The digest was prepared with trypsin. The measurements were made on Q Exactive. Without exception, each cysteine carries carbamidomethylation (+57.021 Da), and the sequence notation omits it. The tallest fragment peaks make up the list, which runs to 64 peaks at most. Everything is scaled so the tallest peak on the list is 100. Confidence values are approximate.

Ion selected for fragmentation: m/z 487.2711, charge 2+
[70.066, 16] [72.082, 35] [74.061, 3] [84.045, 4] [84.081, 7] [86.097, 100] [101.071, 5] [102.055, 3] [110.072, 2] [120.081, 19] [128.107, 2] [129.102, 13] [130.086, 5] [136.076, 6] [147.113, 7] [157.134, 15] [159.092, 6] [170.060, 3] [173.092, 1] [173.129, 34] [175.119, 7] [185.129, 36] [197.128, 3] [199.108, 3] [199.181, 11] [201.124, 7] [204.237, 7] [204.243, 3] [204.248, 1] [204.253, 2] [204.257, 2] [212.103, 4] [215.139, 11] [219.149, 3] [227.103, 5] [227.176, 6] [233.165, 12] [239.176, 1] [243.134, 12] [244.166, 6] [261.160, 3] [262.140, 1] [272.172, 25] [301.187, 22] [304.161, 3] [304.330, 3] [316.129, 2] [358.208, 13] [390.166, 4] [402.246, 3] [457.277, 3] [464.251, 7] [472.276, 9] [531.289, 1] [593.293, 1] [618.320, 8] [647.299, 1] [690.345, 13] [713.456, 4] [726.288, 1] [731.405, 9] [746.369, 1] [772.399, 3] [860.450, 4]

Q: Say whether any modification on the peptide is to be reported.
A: No modifications to list.

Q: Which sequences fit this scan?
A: IAVPEYPGK (confidence 0.99)

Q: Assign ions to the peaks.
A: {"147.113": "y1", "301.187": "y3", "464.251": "y4", "593.293": "y5", "690.345": "y6", "860.450": "y8", "185.129": "b2", "129.102": "y1-H2O", "130.086": "y1-NH3", "157.134": "a2", "197.128": "int. VP", "199.108": "int. PE-CO", "227.103": "int. PE", "390.166": "int. PEY", "70.066": "imm. P", "72.082": "imm. V", "84.045": "imm. E-H2O", "84.081": "imm. K-NH3", "86.097": "imm. L/I", "102.055": "imm. E", "136.076": "imm. Y"}

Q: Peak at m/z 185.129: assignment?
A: m/z 185.129, ion b2, the first 2 residues (IA), charge 1+.